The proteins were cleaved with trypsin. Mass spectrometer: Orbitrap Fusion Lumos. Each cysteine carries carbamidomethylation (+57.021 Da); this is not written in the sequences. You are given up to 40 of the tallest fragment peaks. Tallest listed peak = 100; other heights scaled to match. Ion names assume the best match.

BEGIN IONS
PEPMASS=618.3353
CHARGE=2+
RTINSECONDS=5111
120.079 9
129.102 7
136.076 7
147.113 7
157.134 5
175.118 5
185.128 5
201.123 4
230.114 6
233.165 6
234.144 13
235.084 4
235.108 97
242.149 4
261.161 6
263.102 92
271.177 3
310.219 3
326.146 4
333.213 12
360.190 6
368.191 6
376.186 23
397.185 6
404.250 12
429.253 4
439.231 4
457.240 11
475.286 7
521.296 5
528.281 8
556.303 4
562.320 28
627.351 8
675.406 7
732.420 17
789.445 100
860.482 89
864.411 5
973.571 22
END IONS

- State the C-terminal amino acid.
  Lysine [K].

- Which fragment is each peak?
  789.445 = y9; 235.108 = a2; 263.102 = b2; 860.482 = y10; 376.186 = b3; 973.571 = y11; 732.420 = y8; 234.144 = y2; 120.079 = F immonium; 675.406 = y7; 147.113 = y1; 129.102 = y1-H2O; 230.114 = int. SAA; 233.165 = int. FI-CO; 261.161 = int. FI; 157.134 = int. IA-CO; 185.128 = int. IA; 201.123 = int. IS; 242.149 = int. IAG

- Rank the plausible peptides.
  DFIAGGVSAAISK
Chance of being right: 0.99
Runners-up: none close

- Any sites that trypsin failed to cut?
  None.

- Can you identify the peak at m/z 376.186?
  That's b3 at m/z 376.186, in other words the first 3 residues (DFI), charge 1+.

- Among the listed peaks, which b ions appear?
  b2 and b3.

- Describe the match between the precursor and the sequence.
  Against the calculated m/z of 618.3352, the error is +0.2 ppm.